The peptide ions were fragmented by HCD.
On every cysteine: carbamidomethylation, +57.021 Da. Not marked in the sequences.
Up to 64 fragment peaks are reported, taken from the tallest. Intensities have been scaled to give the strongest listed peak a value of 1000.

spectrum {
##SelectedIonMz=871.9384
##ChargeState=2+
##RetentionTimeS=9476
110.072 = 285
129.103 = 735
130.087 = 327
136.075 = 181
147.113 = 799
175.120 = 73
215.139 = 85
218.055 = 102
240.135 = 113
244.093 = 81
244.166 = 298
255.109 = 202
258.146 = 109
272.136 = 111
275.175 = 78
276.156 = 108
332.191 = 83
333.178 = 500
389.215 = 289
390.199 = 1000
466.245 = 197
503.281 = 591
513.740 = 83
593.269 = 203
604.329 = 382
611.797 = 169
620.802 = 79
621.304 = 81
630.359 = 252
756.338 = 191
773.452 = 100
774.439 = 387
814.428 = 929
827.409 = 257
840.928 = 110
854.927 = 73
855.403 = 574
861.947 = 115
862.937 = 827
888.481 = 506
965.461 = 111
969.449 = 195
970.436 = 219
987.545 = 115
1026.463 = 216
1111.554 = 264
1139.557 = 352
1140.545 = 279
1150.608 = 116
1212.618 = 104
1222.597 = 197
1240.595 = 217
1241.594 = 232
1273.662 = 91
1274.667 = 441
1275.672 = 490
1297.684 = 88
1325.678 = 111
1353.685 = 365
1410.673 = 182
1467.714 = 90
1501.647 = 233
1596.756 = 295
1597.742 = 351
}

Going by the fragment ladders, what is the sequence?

A precursor at m/z 871.9384 with charge 2+ means a neutral mass of 1741.862 Da.

y ions read from the C-terminal end; the starting point is water plus a proton (19.018):
y1 147.113: +128.095 = K
y2 276.156: +129.043 = maybe E
y3 333.178: +57.022 = G
y4 390.199: +57.021 = G
y5 503.281: +113.082 = L/I
y6 604.329: +101.048 = T
y8 774.439: +170.110 = tentatively A + V, or G + L/I, order unknown
y9 888.481: +114.042 = N
y10 987.545: +99.064 = V
y11 1150.608: +163.063 = Y
y12 1297.684: +147.076 = F
Step from the final y ion to the whole peptide (MH+): 445.19 = a gap (residues unknown)

b-ion series, N-terminus onward, starting at 1.007 (a proton):
b2 272.136: +271.129 = tentatively D + R, order unknown
b ion 593.269: +321.133 = a gap (residues unknown)
b ion 756.338: +163.069 = Y
b ion 855.403: +99.065 = V
b ion 969.449: +114.046 = N
b ion 1026.463: +57.014 = G
b ion 1139.557: +113.094 = L/I
b ion 1240.595: +101.038 = T
b ion 1353.685: +113.090 = L/I
b ion 1467.714: +114.029 = maybe N, or G + G
b ion 1596.756: +129.042 = maybe E
Last b ion to MH+ minus water: 128.10 = K

Joining the ladders at b 272.136 and y 1297.684: 174.06 = maybe S + S

From these steps alone: <271.129><174.06>FYVNGLTLGG<129.042>K. L is written for L/I.

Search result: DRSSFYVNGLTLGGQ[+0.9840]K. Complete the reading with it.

The gap of 271.129 is DR, calculated 271.128.
The gap of 174.06 is SS, calculated 174.064.
The gap of 129.042 is Q[+0.9840], calculated 129.043.
Whole peptide: calculated 1741.864 Da, measured 1741.862.

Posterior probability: 99%
Peak identities:
390.199  y4
814.428  y15²⁺
862.937  precursor-H2O²⁺
147.113  y1
129.103  y1-H2O
503.281  y5
855.403  b7
888.481  y9
333.178  y3
774.439  y8
604.329  y6
1353.685  b12
1139.557  b10
130.087  y1-NH3
1596.756  b15
1111.554  a10
827.409  a7
1241.594  b11 iso1
1240.595  b11
1026.463  b9
593.269  b5
255.109  b2-NH3
1222.597  b11-H2O
969.449  b8
756.338  b6
136.075  imm Y
611.797  b11-H2O²⁺
1150.608  y11
987.545  y10
272.136  b2
258.146  y2-H2O
276.156  y2
1467.714  b14
1297.684  y12
215.139  int. LT
513.740  b9²⁺
244.093  int. GGQ[+0.9840]
621.304  b11²⁺ iso1
620.802  b11²⁺